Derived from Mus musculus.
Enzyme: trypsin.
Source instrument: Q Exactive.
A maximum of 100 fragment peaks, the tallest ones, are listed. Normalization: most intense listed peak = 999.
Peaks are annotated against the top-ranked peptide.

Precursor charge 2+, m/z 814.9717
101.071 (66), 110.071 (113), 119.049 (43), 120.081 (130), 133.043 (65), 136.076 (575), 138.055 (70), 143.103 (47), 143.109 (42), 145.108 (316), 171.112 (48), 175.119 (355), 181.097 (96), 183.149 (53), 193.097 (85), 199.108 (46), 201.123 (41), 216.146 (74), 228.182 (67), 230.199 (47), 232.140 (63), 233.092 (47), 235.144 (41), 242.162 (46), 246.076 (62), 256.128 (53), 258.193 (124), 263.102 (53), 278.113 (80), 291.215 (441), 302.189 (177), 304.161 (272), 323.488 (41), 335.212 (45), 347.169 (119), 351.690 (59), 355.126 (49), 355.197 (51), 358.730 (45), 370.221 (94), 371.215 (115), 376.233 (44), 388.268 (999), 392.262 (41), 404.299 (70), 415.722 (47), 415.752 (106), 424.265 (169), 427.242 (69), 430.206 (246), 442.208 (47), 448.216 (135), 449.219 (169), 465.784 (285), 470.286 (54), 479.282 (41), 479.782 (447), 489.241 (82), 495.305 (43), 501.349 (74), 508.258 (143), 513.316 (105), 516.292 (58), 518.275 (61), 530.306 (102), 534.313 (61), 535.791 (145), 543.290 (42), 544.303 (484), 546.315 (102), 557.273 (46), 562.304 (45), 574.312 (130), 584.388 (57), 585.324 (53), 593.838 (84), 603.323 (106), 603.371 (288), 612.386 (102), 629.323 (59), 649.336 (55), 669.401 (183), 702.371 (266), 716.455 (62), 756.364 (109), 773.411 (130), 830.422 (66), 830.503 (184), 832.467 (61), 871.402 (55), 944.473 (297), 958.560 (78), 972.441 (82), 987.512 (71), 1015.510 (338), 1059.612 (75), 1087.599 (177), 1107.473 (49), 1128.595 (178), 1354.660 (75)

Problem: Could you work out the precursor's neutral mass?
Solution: 1627.929 Da [(m/z − 1.00728) × 2].

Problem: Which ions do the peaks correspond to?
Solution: y1 +K(itraq4) = 291.215, y2 +P = 388.268, y3 +L = 501.349, b1 +(itraq4)-P = 242.162, b2 +Q = 370.221, b3 +G = 427.242, b4 +F = 574.312, b5 +Q = 702.371, b6 +A = 773.411, b7 +G = 830.422, b8 +N = 944.473, b9 +A = 1015.510, b10 +L = 1128.595, a4 = 546.315, a9 = 987.512, FQA internal = 347.169, immonium Q = 101.071, immonium F = 120.081, tag ion = 145.108

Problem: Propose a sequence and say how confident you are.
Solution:
#1 (itraq4)-PQGFQAGNALLPK(itraq4) [99%]

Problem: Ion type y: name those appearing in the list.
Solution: y1, y2 and y3.

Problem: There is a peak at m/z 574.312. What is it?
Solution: Ion: b4. m/z: 574.312. Corresponds to the first 4 residues (PQGF), charge 1+.

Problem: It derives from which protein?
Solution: Aldo-keto reductase family 1 member B7 (Akr1b7, P21300), residues 113 to 125.